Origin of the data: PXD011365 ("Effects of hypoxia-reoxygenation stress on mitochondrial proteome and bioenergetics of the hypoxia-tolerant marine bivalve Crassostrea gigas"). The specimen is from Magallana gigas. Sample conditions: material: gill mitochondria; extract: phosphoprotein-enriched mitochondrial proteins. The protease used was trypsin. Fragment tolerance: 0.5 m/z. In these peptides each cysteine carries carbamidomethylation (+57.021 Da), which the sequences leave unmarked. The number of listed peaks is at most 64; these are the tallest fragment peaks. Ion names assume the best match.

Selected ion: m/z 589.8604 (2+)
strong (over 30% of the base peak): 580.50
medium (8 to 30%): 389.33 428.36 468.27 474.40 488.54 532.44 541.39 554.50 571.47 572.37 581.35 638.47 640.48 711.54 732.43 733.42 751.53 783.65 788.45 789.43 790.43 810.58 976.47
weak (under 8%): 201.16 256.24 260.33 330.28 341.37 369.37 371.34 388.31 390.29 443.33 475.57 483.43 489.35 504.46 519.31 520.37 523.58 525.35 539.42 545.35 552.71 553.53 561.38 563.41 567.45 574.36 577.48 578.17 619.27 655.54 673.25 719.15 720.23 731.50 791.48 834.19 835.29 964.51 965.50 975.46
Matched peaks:
ion	m/z
y4	428.36
y5 +L	541.39
y6 +V	640.48
y7 +A	711.54
y8 +V	810.58
b3 +SPA	256.24
b4 +I	369.37
b5 +V	468.27
b6 +A	539.42
b7 +V	638.47
b8 +L	751.53
a4	341.37
precursor-H2O²⁺	580.50
Sequences that fit:
  SPAIVAVLPSPK | secure
Mods: none; Molecular formula: C55H95N13O15; Monoisotopic mass: 1177.7071 Da; Bond coverage: 6 of 11; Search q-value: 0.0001; Measured neutral mass: 1177.706 Da; Order not shown by the fragments: S1-A3, P9-K12